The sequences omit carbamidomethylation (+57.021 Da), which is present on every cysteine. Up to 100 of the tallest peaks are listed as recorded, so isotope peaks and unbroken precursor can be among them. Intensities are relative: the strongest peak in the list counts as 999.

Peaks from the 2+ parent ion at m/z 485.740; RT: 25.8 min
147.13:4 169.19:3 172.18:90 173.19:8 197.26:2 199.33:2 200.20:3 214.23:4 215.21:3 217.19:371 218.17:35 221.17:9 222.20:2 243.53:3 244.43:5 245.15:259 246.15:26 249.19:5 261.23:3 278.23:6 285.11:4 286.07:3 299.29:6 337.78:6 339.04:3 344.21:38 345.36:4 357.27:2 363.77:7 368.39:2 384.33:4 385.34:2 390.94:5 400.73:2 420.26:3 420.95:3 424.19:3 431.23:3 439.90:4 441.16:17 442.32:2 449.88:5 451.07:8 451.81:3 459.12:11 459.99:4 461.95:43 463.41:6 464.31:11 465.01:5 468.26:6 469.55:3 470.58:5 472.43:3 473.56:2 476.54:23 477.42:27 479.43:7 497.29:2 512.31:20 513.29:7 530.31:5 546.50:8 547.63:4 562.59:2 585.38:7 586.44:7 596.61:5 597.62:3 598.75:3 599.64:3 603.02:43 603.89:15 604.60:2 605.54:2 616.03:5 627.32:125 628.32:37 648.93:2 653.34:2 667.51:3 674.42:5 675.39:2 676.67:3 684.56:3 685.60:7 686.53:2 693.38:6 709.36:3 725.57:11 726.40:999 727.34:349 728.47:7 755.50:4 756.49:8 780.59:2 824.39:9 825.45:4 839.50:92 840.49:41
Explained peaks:
* 217.19 = a2
* 245.15 = b2
* 344.21 = b3
* 627.32 = y5
* 628.32 = y5+i
* 726.40 = y6
* 727.34 = y6+i
* 839.50 = y7
* 840.49 = y7+i
Potential peptides:
* MIVDAYMK	very high, 99%
Modified residues: none | Molecular formula: C43H71N9O12S2 | Bond coverage: 3 of 7 | Protein: Ribose-5-phosphate isomerase (B2M23_01950, A0AAC9QRL3) | Residues: 118-125 | Organism: Eubacterium limosum | Neutral mass: 969.465 Da

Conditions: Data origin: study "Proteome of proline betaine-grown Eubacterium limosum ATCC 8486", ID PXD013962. Biological source: Eubacterium limosum. Sample details: strain: ATCC 8486; material: cells; medium: defined medium with 50 mM proline betaine; treatment: growth substrate proline betaine. The proteins were cleaved with trypsin. The spectra were recorded on Orbitrap Fusion. Fragment masses are of low resolution, good to about 0.5 m/z.